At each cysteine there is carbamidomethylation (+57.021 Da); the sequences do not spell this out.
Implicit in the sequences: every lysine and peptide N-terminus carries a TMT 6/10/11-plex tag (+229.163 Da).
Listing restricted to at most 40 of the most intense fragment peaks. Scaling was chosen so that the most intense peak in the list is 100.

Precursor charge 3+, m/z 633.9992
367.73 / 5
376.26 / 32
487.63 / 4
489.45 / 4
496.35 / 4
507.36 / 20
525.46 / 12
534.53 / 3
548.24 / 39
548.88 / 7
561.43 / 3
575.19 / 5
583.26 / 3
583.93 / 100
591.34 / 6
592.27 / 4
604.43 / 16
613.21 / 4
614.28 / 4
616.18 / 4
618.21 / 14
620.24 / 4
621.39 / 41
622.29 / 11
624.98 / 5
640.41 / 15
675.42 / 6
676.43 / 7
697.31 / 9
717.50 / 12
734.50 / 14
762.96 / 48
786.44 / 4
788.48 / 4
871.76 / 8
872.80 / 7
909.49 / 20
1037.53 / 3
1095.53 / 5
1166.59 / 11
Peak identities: 376.26 = y(1) +K, 507.36 = y(2) +M, 621.39 = y(3) +N, 734.50 = y(4) +I, 367.73 = y(4) 2+, 496.35 = y(6) 2+ +WA, 618.21 = b(3) +WSD, 909.49 = b(5) +YQ, 1095.53 = b(6) +W, 548.24 = b(6) 2+, 1166.59 = b(7) +A, 583.93 = b(7) 2+, 640.41 = b(8) 2+ +I, 697.31 = b(9) 2+ +N, 762.96 = b(10) 2+ +M, 604.43 = y(3)-NH3, 717.50 = y(4)-NH3, 788.48 = y(5)-NH3, 622.29 = y(3) isotope
Interpretation: WSDYQWAINMK [99%]
Bond coverage: 7 of 10; Protein: Mediator of RNA polymerase II transcription subunit 24 (MED24, O75448); Location: 18-28; Taxon: Homo sapiens; Order not shown by the fragments: W1-D3, Y4-Q5

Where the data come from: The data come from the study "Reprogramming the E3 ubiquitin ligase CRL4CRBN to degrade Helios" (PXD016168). Organism of origin: Homo sapiens. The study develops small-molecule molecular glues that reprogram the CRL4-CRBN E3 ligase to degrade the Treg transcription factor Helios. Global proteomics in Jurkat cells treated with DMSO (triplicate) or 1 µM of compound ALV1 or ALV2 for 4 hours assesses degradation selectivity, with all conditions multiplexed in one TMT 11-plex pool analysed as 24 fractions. Sample details: run type: fraction series; strain: Jurkat; material: cells; health: T-cell acute lymphoblastic leukemia cell line; time: 4 hours; tmt channels: vehicle (DMSO) x3, ALV1 1 µM, ALV2 1 µM; fraction: 10. The digesting enzyme was trypsin. Fragmentation was carried out by CID, with Orbitrap Fusion Lumos as the instrument. Fragment tolerance: 0.5 m/z.